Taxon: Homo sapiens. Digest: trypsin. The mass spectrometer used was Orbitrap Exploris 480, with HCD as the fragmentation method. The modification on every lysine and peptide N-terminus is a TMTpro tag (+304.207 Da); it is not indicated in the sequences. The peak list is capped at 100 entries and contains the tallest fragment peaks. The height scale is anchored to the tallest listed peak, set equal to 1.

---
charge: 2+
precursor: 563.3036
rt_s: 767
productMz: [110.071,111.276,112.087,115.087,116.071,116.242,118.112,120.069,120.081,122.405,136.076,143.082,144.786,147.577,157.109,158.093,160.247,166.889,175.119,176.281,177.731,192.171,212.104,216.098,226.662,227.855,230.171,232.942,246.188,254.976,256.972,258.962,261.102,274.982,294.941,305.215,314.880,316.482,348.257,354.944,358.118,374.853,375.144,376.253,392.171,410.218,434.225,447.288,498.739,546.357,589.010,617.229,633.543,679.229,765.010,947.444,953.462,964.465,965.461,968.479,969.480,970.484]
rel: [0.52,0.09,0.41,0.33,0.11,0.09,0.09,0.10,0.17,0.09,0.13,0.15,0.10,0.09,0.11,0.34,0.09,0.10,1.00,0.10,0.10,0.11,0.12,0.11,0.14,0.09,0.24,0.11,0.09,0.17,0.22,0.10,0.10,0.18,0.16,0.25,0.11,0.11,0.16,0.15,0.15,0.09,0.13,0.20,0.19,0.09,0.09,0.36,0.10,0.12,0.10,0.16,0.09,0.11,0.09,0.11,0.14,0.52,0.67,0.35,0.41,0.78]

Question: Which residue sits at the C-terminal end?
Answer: Arginine (R).

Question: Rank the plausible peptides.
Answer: AAVSTNCR
ID confidence: 85%
Also possible: none found

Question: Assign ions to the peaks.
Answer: {"175.119": "y1", "392.171": "y3", "376.253": "b1", "447.288": "b2", "546.357": "b3", "157.109": "y1-H2O", "158.093": "y1-NH3", "261.102": "y2-NH3", "375.144": "y3-NH3", "348.257": "a1", "112.087": "Imm-R-NH3", "305.215": "intact tag"}

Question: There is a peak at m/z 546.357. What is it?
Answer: At m/z 546.357: b3, corresponding to the first 3 residues (AAV), charge 1+.

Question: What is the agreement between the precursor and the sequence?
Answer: Using the theoretical m/z of 563.3039, one obtains an error of -0.6 ppm.

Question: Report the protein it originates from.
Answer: Ribonuclease P protein subunit p30 (RPP30, P78346), residues 219 to 226.